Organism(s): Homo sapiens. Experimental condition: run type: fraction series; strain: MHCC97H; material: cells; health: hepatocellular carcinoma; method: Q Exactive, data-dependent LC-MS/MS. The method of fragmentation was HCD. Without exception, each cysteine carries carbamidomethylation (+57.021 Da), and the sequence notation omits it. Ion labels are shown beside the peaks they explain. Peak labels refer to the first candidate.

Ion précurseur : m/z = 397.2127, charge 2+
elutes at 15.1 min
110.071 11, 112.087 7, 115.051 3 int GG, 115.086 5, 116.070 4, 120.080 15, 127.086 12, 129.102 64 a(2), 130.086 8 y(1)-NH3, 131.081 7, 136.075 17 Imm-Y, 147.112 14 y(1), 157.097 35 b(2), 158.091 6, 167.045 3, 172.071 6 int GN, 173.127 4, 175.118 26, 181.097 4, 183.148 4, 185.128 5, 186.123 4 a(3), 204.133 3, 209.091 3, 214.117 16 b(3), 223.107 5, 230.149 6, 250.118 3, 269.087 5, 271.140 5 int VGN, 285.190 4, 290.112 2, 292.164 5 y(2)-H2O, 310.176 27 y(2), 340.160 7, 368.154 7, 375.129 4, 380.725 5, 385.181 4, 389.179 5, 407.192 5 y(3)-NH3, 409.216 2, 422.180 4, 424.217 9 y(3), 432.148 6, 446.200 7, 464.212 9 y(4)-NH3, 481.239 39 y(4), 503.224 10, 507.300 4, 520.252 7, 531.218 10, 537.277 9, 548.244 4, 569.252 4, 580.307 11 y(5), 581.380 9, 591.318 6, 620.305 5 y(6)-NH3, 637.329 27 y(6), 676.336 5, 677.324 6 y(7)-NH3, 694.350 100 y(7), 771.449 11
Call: VGGVGNYK
Confidence: almost certain
Monoisotopic mass: 792.4130 Da; Bonds covered: 7 of 7; Species: Homo sapiens; Precursor neutral mass: 792.411 Da